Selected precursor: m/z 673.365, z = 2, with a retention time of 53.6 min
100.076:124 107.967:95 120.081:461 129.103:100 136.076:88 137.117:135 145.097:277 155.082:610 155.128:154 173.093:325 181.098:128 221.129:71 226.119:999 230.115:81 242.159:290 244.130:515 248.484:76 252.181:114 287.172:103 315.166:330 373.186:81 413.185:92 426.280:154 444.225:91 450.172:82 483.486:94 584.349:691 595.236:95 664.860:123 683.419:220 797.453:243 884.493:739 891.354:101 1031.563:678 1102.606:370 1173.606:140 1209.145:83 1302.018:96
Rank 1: ATAAFSNVGTAISK(+8.01) (0.99)
PTMs: a heavy SILAC label on K14
Elemental formula: C52[13C]6H96N14[15N]2O20
Monoisotopic mass: 1344.7129 Da
Matched intensity: 84%
Cleavages seen: 10 of 13
Protein: Tumor protein D53 (TPD52L1, Q16890)
Residues: 110-123
Taxon: Homo sapiens
Precursor neutral mass: 1344.715 Da
Order not shown by the fragments: A1-T2, G9-T10, A11-I12
Assigned peaks: {"imm F": 120.081, "y1-H2O": 137.117, "a2": 145.097, "b2-H2O": 155.082, "y1": 155.128, "b2": 173.093, "b3-H2O": 226.119, "GTA internal": 230.115, "y2": 242.159, "b3": 244.130, "a4": 287.172, "b4": 315.166, "y4": 426.280, "b5-H2O": 444.225, "y6": 584.349, "p-NH3^2": 664.860, "y7": 683.419, "y8": 797.453, "y9": 884.493, "y10": 1031.563, "y11": 1102.606, "b13-H2O": 1173.606}

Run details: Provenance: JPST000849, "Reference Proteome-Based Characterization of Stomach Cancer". The origin of the sample is Homo sapiens. Sample details: strain: SNU-1; material: cells; health: stomach cancer; fraction: fraction 7. Enzyme: trypsin. Acquisition details: instrument Q Exactive, fragmentation HCD.